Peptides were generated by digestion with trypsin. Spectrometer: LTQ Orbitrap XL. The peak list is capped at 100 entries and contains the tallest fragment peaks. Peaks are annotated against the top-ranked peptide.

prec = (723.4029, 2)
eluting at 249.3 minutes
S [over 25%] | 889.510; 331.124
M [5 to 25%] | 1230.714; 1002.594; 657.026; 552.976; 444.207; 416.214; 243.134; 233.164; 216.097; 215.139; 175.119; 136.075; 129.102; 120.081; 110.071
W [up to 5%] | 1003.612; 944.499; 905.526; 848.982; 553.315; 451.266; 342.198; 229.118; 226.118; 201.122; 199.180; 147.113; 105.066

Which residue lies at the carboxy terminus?
Arginine [R].

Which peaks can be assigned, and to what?
y1 +R = 175.119; y3 +YL = 451.266; y7 = 889.510; y8 +I = 1002.594; y10 +DL = 1230.714; b2 +SQ = 216.097; b3 +D = 331.124; b4 +L = 444.207; a4 = 416.214; int DL-CO = 201.122; int DL = 229.118; imm Y = 136.075

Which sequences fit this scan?
SQDLIPLLDYLR (prob. 0.99)